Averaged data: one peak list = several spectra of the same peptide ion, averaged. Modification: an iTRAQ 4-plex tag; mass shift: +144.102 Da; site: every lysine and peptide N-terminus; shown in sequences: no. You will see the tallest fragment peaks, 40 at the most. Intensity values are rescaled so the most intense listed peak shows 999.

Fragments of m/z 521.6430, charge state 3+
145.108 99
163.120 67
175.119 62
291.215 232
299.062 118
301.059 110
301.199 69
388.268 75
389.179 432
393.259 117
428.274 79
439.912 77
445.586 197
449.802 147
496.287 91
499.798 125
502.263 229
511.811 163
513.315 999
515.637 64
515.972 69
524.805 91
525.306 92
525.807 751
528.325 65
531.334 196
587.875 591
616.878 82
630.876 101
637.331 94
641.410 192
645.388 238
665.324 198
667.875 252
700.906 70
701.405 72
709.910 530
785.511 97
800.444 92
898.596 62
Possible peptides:
- EDLYLKPIQR [99%]
Mods: only the fixed ones
Molecular formula: C66[13C]6H119N17[15N]2O19
Calculated monoisotopic mass: 1561.9072 Da
Share of listed intensity explained: 62%
Cleavages seen: 8 of 9
Residues the ladder does not order: P7-I8
Peak annotations: 175.119 y1, 513.315 y4, 785.511 y5, 393.259 y5^2+, 898.596 y6, 449.802 y6^2+, 531.334 y7^2+, 587.875 y8^2+, 645.388 y9^2+, 389.179 b2, 502.263 b3, 665.324 b4, 525.807 b6^2+, 630.876 b8^2+, 496.287 y4-NH3, 637.331 a4, 515.637 p-H2O^3+, 515.972 p-NH3^3+, 145.108 intact tag

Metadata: The biological material was derived from Plasmodium falciparum. Fragmentation type: HCD.